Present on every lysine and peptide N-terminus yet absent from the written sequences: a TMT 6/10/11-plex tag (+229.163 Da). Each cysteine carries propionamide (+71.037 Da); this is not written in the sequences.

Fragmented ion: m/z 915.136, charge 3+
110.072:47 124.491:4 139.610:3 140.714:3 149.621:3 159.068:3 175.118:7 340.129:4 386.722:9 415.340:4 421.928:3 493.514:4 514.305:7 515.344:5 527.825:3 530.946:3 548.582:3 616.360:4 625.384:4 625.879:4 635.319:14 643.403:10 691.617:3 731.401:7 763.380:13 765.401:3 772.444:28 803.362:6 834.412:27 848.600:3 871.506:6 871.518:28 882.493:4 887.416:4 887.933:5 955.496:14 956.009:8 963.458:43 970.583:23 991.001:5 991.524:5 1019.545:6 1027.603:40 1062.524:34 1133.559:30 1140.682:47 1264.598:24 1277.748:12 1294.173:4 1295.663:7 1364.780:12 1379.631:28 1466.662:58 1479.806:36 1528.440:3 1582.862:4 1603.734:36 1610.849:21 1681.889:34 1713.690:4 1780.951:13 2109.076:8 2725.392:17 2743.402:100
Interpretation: ATLQEVVGLHSDMAVEAGAPYAER
Confidence: secure
Modifications: only the fixed ones
Chemical formula: C116[13C]4H192N31[15N]O39S
Calculated mass: 2742.3850 Da
Explained intensity: 83%
From protein: Immunoglobulin superfamily member 8 (Igsf8, A0A0R4J117)
Location: 212-235
Species: Mus musculus
Stretches of unproven order: A1-L3, P20-E23
Explained peaks:
| m/z | ion |
|---|---|
| 175.118 | y1 |
| 635.319 | y5 |
| 763.380 | y7 |
| 834.412 | y8 |
| 963.458 | y9 |
| 1062.524 | y10 |
| 1133.559 | y11 |
| 1264.598 | y12 |
| 1379.631 | y13 |
| 1466.662 | y14 |
| 1603.734 | y15 |
| 887.416 | y17++ |
| 515.344 | b3 |
| 643.403 | b4 |
| 772.444 | b5 |
| 871.506 | b6 |
| 970.583 | b7 |
| 1027.603 | b8 |
| 1140.682 | b9 |
| 1277.748 | b10 |
| 1364.780 | b11 |
| 1479.806 | b12 |
| 1610.849 | b13 |
| 1681.889 | b14 |
| 1780.951 | b15 |
| 955.496 | b16++ |
| 991.001 | b17++ |
| 1019.545 | b18++ |
| 2109.076 | b19 |
| 625.384 | b4-H2O |
| 731.401 | b12-H2O++ |
| 1582.862 | a13 |
| 2743.402 | precursor |
| 340.129 | internal HSD |
| 110.072 | imm. H |

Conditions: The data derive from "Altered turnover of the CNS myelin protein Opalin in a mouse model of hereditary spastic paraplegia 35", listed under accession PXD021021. Sample from Mus musculus. Sample details: material: brain myelin; mixed conditions: wild type and FA2H knockout at 6, 13 and 17 months. The digesting enzyme was trypsin. Instrument: LTQ Orbitrap Velos. Fragment peaks have been charge-reduced to 1+ wherever their charge could be determined.